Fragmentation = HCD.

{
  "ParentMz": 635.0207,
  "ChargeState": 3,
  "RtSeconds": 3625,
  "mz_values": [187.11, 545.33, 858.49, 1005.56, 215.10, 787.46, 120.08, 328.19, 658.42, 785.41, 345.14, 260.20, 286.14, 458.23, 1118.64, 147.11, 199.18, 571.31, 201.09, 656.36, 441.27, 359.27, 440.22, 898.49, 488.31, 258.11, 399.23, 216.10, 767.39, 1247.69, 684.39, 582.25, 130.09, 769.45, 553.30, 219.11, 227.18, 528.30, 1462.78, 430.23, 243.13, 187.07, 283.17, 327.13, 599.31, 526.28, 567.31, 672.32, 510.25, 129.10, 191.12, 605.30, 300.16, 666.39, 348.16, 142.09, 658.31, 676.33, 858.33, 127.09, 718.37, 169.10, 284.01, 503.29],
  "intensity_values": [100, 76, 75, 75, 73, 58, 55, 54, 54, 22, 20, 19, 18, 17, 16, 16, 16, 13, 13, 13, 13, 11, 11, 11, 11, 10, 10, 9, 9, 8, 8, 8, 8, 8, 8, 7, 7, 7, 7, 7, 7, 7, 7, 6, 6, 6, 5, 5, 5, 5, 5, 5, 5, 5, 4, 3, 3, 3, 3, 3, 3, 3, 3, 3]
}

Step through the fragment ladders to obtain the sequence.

The precursor's neutral mass is 1902.040 Da, given m/z 635.0207 and charge 3+.

y ions read from the C-terminal end; the starting point is water plus a proton (19.018):
y1 147.11: +128.09 = K
y2 260.20: +113.09 = L/I
y3 359.27: +99.07 = V
y4 488.31: +129.04 = E
y5 545.33: +57.02 = G
y6 658.42: +113.09 = L/I
y7 787.46: +129.04 = E
y8 858.49: +71.03 = A
y9 1005.56: +147.07 = F
y10 1118.64: +113.08 = L/I
y11 1247.69: +129.05 = E
y(n) 1462.78: +215.09 = a mass that would fit N + T, or Q + S
Between the last y ion and the whole peptide (MH+): 440.27 = a gap of unknown composition

The b ladder begins at 1.007 (a proton) and is read from the N-terminus:
b2 215.10: +214.09 = a mass that would fit D + V
b3 328.19: +113.09 = L/I
b4 441.27: +113.08 = L/I
b5 528.30: +87.03 = S
b(n) 656.36: +128.06 = a mass that would fit Q, or A + G
b(n) 785.41: +129.05 = E
b(n) 898.49: +113.08 = L/I

That gives [214.09]LLS[128.06]ELFAELGEVLK; these steps do not settle the rest. L stands for leucine or isoleucine, which have the same mass.

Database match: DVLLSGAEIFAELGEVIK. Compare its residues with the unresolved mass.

The gap of 214.09 is DV, calculated 214.095.
The gap of 128.06 is GA, calculated 128.059.
Its calculated mass is 1902.035 Da, and the precursor gives 1902.040.

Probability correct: 0.99
Annotated peaks:
120.08,immonium F
129.10,y1-H2O
130.09,y1-NH3
147.11,y1
187.07,int. GE
187.11,a2
191.12,int. FA-CO
199.18,int. LL-CO
201.09,int. AE
215.10,b2
216.10,int. SGA
219.11,int. FA
227.18,int. LL
243.13,int. EI
258.11,int. GAE
260.20,y2
286.14,int. GEV
300.16,int. ELG
328.19,b3
345.14,int. SGAE
348.16,int. FAE
359.27,y3
399.23,int. LGEV
441.27,b4
488.31,y4
503.29,y9 2+
528.30,b5
545.33,y5
567.31,b6-H2O
656.36,b7
658.42,y6
767.39,b8-H2O
769.45,y7-H2O
785.41,b8
787.46,y7
858.49,y8
898.49,b9
1005.56,y9
1118.64,y10
1247.69,y11
1462.78,y14